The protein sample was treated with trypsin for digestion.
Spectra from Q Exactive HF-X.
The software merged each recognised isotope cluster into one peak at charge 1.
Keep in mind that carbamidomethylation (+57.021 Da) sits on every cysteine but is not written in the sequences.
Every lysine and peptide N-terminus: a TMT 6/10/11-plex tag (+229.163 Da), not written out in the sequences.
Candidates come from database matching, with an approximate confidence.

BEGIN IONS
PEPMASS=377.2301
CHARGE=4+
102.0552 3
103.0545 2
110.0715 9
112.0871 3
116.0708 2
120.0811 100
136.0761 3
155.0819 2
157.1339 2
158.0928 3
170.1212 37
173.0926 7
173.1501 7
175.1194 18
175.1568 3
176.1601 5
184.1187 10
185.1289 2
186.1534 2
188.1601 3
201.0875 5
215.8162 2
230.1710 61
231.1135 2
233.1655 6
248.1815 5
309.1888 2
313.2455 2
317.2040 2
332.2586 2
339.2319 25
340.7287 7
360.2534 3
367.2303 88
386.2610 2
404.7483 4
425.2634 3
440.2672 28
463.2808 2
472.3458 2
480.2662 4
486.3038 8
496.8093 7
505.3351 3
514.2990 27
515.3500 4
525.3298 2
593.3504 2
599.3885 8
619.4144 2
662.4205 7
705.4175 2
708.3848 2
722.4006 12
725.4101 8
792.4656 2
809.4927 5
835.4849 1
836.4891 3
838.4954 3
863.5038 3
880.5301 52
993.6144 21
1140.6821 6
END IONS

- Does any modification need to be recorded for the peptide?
  Negative.

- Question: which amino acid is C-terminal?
  Arginine (R).

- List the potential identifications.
  1. HFIAEFKR, probability 98%

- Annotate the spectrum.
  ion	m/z
imm. E	102.0552
imm. H	110.0715
imm. R-17	112.0871
imm. F	120.0811
internal-IA-28	157.1339
y1-17	158.0928
internal-AE-28	173.0926
y1	175.1194
b1^2	184.1187
internal-IA	185.1289
internal-AE	201.0875
intact tag	230.1710
a1	339.2319
b1	367.2303
y4^2	404.7483
y5^2	440.2672
a2	486.3038
y6^2	496.8093
internal-FK	505.3351
b2	514.2990
y2-17	515.3500
a3	599.3885
y3-17	662.4205
internal-AEFK	705.4175

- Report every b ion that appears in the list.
  b1 and b2.

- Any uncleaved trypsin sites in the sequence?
  missed=1; after K7.

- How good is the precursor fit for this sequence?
  Calc. m/z 377.2303, error -0.5 ppm.

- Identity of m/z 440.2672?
  The peak at m/z 440.2672 is y5^2: the last 5 residues (AEFKR), charge 2+.